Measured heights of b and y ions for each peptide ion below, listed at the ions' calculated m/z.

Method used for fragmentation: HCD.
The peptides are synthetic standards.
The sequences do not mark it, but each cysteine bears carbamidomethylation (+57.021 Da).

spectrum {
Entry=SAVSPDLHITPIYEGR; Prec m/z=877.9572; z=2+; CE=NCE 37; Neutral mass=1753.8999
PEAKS
159.076:31% b_2+
175.119:17% y_1+
232.140:34% y_2+
258.145:32% b_3+
345.177:14% b_4+
361.183:9% y_3+
524.246:12% y_4+
543.291:15% y_9++
599.833:6% y_10++
637.330:4% y_5+
657.346:3% y_11++
670.341:5% b_7+
705.872:13% y_12++
734.383:87% y_6+
749.388:8% y_13++
807.400:13% b_8+
834.441:2% y_15++
835.431:100% y_7+
920.484:7% b_9+
948.515:92% y_8+
1085.574:68% y_9+
1198.658:26% y_10+
1313.685:12% y_11+
1410.738:35% y_12+
1497.770:10% y_13+
}

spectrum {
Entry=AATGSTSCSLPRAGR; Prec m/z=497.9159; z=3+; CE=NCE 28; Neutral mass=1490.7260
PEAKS
143.081:17% b_2+
175.119:1% y_1+
244.129:6% b_3+
278.669:1% y_5++
378.727:2% y_7++
458.743:7% y_8++
502.259:25% y_9++
552.783:36% y_10++
596.299:55% y_11++
624.809:100% y_12++
675.333:97% y_13++
710.852:7% y_14++
}

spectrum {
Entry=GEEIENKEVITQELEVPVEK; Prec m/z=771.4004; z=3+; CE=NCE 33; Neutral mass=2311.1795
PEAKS
147.113:6% y_1+
187.071:23% b_2+
276.155:15% y_2+
316.114:19% b_3+
375.224:4% y_3+
429.198:4% b_4+
465.214:1% b_8++
472.277:100% y_4+
514.748:1% b_9++
558.241:2% b_5+
571.345:26% y_5+
621.814:1% b_11++
672.284:3% b_6+
700.388:22% y_6+
750.365:4% b_13++
800.378:4% b_7+
813.472:26% y_7+
929.421:18% b_8+
942.514:22% y_8+
1028.490:30% b_9+
1070.573:7% y_9+
1141.573:10% b_10+
1171.620:10% y_10+
1242.621:1% b_11+
1284.705:2% y_11+
}

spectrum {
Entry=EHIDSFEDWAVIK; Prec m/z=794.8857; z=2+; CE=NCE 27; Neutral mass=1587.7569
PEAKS
147.113:38% y_1+
260.197:31% y_2+
267.109:100% b_2+
380.193:40% b_3+
616.382:21% y_5+
730.364:42% y_12++
860.451:20% y_7+
1007.520:21% y_8+
1094.552:49% y_9+
1209.579:83% y_10+
1230.506:16% b_10+
1322.663:81% y_11+
1329.575:19% b_11+
}

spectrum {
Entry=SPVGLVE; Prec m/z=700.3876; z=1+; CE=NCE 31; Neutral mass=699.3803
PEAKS
185.092:23% b_2+
247.129:25% y_2+
284.160:21% b_3+
341.182:71% b_4+
454.266:100% b_5+
553.334:34% b_6+
613.356:12% y_6+
}

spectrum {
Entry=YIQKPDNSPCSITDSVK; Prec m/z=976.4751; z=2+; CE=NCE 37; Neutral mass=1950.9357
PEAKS
147.113:39% y_1+
246.181:15% y_2+
277.155:56% b_2+
333.213:32% y_3+
405.213:33% b_3+
448.240:22% y_4+
549.288:55% y_5+
630.361:4% b_5+
662.372:14% y_6+
710.325:8% y_13++
745.388:3% b_6+
749.404:26% y_7+
774.372:8% y_14++
909.435:7% y_8+
946.463:8% b_8+
1006.487:78% y_9+
1093.519:26% y_10+
1207.562:23% y_11+
1322.589:10% y_12+
1419.642:100% y_13+
1547.737:8% y_14+
}

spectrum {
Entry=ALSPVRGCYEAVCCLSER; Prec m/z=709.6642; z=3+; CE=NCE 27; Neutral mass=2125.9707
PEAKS
175.119:12% y_1+
185.128:28% b_2+
272.160:12% b_3+
391.194:15% y_3+
412.673:23% y_6++
462.207:13% y_7++
504.278:12% y_4+
567.274:5% b_10++
602.793:17% b_11++
652.327:6% b_12++
664.308:30% y_5+
824.339:88% y_6+
923.407:23% y_7+
928.416:64% y_15++
971.932:100% y_16++
994.444:21% y_8+
1133.541:6% b_10+
1204.578:20% b_11+
1303.646:11% b_12+
}

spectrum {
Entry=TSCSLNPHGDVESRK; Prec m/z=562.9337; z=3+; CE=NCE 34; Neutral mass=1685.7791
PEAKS
147.113:34% y_1+
189.087:43% b_2+
390.246:28% y_3+
464.236:65% y_8++
512.762:81% y_9++
519.289:10% y_4+
569.784:27% y_10++
618.357:18% y_5+
626.326:28% y_11++
669.842:100% y_12++
733.384:10% y_6+
749.857:75% y_13++
790.405:67% y_7+
793.373:38% y_14++
927.464:22% y_8+
1024.517:77% y_9+
1138.560:12% y_10+
}